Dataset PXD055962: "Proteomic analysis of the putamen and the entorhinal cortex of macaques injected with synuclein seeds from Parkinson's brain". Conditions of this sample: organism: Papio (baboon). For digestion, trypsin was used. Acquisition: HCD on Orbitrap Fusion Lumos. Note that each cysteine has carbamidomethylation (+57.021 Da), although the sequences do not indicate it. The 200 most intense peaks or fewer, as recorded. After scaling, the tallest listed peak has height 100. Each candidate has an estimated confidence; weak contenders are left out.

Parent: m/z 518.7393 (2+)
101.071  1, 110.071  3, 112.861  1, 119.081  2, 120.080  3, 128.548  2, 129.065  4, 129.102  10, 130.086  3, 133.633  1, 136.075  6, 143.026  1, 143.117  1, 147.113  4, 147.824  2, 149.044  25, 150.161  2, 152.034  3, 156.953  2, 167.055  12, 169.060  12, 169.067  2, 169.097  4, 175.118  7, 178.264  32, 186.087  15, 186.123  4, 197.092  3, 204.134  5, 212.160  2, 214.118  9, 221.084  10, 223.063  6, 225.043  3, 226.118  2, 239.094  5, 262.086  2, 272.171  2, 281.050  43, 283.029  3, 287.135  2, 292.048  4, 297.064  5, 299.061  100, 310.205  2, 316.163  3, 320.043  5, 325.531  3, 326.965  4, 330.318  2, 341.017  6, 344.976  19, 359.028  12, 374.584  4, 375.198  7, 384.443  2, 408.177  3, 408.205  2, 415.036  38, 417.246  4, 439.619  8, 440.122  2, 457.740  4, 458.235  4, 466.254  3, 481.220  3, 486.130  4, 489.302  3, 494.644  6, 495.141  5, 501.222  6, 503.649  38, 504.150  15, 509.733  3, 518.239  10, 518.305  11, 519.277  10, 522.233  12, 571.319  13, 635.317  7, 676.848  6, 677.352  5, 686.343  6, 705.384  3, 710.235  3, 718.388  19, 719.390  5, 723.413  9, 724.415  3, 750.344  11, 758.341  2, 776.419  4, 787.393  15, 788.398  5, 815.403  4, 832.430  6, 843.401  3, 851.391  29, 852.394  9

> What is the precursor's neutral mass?
(m/z − 1.00728) × 2 = 1035.464 Da.

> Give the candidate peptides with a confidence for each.
GQTDLM[Oxidation]AER
Reliability: confident, 99%
Competing matches: none in contention

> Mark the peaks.
175.118: y1 | 375.198: y3 | 522.233: y4 | 635.317: y5 | 750.344: y6 | 851.391: y7 | 186.087: b2 | 287.135: b3 | 458.235: y4-CH4SO | 571.319: y5-CH4SO | 686.343: y6-CH4SO | 787.393: y7-CH4SO | 481.220: y8-H2O^2+ | 169.060: b2-NH3 | 509.733: parent-H2O^2+ | 101.071: imm(Q) | 788.398: y7-CH4SO 13C | 852.394: y7 13C